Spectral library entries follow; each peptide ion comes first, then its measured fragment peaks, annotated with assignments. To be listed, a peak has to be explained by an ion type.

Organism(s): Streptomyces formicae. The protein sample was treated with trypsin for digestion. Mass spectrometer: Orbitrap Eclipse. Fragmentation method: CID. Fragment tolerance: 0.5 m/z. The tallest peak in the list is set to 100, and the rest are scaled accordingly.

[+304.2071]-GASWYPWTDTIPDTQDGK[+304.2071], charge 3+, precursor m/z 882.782
508.37 / 4 "y2"
532.79 / 22 "y7²⁺"
623.25 / 3 "y3"
726.34 / 13 "b10-H2O²⁺"
735.78 / 11 "b10²⁺"
751.49 / 3 "y4"
783.38 / 100 "b11-H2O²⁺"
792.37 / 19 "b11²⁺"
852.45 / 3 "y5"
853.52 / 2 "y5 13C"
869.43 / 17 "b5"
870.45 / 8 "b5 13C"
1046.48 / 4 "y7-H2O"
1047.50 / 5 "y7-NH3"
1064.53 / 89 "y7"
1582.71 / 12 "b11"
Confidence: 99%

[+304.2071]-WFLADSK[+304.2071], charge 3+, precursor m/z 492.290
269.68 / 11 "y2²⁺"
327.21 / 22 "y3²⁺"
362.67 / 17 "y4²⁺"
376.27 / 58 "b3²⁺"
410.25 / 9 "y5-H2O²⁺"
411.78 / 100 "b4²⁺"
451.31 / 61 "y1"
452.31 / 7 "y1 13C"
469.21 / 27 "b5²⁺"
483.80 / 9 "y6-H2O²⁺"
512.78 / 41 "b6²⁺"
520.35 / 4 "y2-H2O"
538.27 / 35 "y2"
635.42 / 33 "y3-H2O"
638.38 / 37 "b2"
639.39 / 11 "b2 13C"
653.36 / 45 "y3"
654.36 / 10 "y3 13C"
706.38 / 23 "y4-H2O"
707.24 / 4 "y4-H2O 13C"
724.34 / 5 "y4"
751.47 / 57 "b3"
752.36 / 17 "b3 13C"
822.52 / 29 "b4"
823.40 / 7 "b4 13C"
937.42 / 3 "b5"
Confidence: 99%

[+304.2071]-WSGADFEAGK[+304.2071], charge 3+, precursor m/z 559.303
354.70 / 3 "y4²⁺"
411.49 / 8 "b5²⁺"
451.32 / 54 "y1"
452.28 / 5 "y1 13C"
475.75 / 3 "b6-H2O²⁺"
484.71 / 65 "b6²⁺"
491.27 / 11 "b1"
508.33 / 100 "y2"
509.31 / 10 "y2 13C"
540.18 / 9 "b7-H2O²⁺"
549.24 / 59 "b7²⁺"
575.79 / 9 "b8-H2O²⁺"
578.33 / 14 "b2"
579.34 / 50 "y3"
580.32 / 7 "y3 13C"
584.78 / 91 "b8²⁺"
604.25 / 8 "b9-H2O²⁺"
607.30 / 4 "a3"
613.29 / 39 "b9²⁺"
706.37 / 7 "b4"
708.38 / 9 "y4"
821.32 / 11 "b5"
822.32 / 4 "b5 13C"
968.32 / 5 "b6"
1097.44 / 3 "b7"
Confidence: 98%